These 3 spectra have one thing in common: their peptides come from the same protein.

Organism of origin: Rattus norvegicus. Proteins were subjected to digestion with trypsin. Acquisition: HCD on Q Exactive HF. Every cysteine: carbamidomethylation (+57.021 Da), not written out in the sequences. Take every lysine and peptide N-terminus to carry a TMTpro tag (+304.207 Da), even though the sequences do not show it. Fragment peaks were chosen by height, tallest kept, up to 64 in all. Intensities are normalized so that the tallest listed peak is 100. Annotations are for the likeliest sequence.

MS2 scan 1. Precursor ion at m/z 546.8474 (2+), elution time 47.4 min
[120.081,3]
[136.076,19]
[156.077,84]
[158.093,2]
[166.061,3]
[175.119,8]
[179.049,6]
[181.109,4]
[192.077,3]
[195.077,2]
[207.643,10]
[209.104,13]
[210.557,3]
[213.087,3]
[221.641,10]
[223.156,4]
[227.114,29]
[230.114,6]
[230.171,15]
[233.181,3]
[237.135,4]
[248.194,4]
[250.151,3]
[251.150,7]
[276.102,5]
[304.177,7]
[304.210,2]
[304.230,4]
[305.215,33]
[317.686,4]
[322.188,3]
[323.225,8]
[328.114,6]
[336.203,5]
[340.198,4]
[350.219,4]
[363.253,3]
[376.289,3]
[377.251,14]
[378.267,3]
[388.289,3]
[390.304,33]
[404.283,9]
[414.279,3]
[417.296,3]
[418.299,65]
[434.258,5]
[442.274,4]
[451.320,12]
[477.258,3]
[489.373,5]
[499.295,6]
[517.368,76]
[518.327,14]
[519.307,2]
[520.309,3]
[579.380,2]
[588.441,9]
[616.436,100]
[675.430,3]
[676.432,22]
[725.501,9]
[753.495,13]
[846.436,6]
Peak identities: y1 +H 156.077, y2 +A 227.114, y3 +L 340.198, y4 +H 477.258, b1 +I 418.299, b2 +V 517.368, b3 +V 616.436, b4 +H 753.495, b4++ 377.251, y2-H2O 209.104, y3-H2O 322.188, a1 390.304, a2 489.373, a3 588.441, a4 725.501, internal HL-CO 223.156, internal VH 237.135, internal HL 251.150, internal VVH 336.203, internal VHL 350.219, tag ion 305.215
Possible peptides:
* IVVHLAH (prob. 0.99)

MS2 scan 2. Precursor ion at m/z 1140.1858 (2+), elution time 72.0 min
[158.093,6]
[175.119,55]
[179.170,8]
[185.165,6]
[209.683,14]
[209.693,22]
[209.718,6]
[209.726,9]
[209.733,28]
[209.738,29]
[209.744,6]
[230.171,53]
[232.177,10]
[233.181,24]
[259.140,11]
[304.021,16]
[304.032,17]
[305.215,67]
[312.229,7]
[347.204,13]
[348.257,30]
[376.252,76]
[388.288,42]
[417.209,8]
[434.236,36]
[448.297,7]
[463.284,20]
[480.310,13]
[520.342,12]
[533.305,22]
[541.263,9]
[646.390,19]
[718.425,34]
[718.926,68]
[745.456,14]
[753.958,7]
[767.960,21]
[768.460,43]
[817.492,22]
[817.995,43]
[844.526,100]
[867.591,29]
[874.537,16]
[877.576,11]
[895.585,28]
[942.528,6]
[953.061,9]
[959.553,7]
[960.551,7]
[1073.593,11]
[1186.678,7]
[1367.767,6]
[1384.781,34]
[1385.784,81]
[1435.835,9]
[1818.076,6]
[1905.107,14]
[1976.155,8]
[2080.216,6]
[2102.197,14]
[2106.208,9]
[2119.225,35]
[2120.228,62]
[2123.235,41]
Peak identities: y1 +R 175.119, y3 +AT 347.204, y4 +S 434.236, y5 +V 533.305, y6 +I 646.390, y7 +V 745.456, y8 +V 844.526, y9 +D 959.553, y10 +N 1073.593, y11 +L 1186.678, y13 +PT 1384.781, b1 +A 376.252, b2 +S 463.284, b3 +K 895.585, b8 1435.835, b8++ 718.425, b9++ +V 767.960, b10++ +V 817.492, y1-NH3 158.093, y2-NH3 259.140, y4-NH3 417.209, y9-NH3 942.528, b3-H2O 877.576, a1 348.257, a3 867.591, internal VVI 312.229, internal SK 520.342, internal PTLND 541.263, tag ion 305.215, b10++ M+1 817.995, y9 M+1 960.551
Possible peptides:
* ASKPTLNDVVIVSATR (prob. 0.99)

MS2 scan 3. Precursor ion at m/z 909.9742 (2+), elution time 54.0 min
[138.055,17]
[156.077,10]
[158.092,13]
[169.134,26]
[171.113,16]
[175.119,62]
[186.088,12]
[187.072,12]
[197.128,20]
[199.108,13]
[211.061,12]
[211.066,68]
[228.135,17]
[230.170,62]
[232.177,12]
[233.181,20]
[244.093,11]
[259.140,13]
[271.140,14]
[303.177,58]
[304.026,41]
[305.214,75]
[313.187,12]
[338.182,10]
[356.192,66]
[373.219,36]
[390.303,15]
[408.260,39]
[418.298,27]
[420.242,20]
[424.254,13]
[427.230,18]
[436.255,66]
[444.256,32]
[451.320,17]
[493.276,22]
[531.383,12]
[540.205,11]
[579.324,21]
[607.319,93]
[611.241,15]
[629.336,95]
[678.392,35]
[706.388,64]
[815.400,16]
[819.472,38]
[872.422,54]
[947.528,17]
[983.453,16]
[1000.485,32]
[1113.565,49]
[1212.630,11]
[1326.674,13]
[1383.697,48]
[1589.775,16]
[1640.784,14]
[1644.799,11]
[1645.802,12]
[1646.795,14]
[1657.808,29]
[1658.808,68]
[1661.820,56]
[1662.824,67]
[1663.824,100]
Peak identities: y1 +R 175.119, y3 +PT 373.219, y4 +A 444.256, y6 +GQ 629.336, y8 +GE 815.400, y9 +G 872.422, y10 +Q 1000.485, y11 +I 1113.565, y12 +V 1212.630, y13 +N 1326.674, y14 +G 1383.697, b1 +M 436.255, b2 +G 493.276, b3 +N 607.319, b4 +V 706.388, b5 +I 819.472, b6 +Q 947.528, y1-NH3 158.092, y2-NH3 259.140, y3-NH3 356.192, y4-NH3 427.230, y10-NH3 983.453, a1 408.260, a3 579.324, a4 678.392, internal PT-CO 171.113, internal QG 186.088, internal GE 187.072, internal PT 199.108, internal GGE 244.093, internal GNV 271.140, tag ion 305.214
Possible peptides:
* MGNVIQGGEGQAPTR (prob. 0.99)

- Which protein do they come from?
  Acetyl-CoA acetyltransferase, mitochondrial (Acat1, P17764).

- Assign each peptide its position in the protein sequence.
  ASKPTLNDVVIVSATR (31-46), MGNVIQGGEGQAPTR (88-102), IVVHLAH (391-397).

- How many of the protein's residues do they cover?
  38 of 424 amino acid residues (9%).